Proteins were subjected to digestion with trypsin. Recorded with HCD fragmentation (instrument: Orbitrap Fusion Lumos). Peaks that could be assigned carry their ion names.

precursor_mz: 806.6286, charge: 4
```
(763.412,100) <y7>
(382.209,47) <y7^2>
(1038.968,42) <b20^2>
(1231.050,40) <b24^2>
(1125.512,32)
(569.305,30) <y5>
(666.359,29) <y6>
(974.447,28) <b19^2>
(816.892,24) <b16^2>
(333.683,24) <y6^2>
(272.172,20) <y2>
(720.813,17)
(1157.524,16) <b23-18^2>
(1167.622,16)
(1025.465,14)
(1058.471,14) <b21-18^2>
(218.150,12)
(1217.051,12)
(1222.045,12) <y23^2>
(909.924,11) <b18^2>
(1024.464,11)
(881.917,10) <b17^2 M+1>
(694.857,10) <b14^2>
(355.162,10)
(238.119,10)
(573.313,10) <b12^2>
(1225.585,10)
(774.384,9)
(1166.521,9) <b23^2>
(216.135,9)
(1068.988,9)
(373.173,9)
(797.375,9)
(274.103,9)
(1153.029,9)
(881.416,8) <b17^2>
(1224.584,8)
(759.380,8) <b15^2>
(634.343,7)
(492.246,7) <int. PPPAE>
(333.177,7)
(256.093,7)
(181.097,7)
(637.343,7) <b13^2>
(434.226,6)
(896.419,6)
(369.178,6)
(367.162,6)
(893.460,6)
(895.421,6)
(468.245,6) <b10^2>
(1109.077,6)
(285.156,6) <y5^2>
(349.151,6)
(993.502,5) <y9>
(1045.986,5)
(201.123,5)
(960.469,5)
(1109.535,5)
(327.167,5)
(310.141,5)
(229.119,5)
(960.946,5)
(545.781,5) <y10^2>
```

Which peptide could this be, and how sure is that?
ERRPGGAGGPPIQDEDEGEEGPTEPPPAEPR
Probability: 99%

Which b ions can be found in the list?
b10, b12, b13, b14, b15, b16, b17, b18, b19, b20, b23 and b24.

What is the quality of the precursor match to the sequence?
We calculate m/z 806.6276, so the error is +1.2 ppm.

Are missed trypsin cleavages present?
1; cleavage was missed after R2.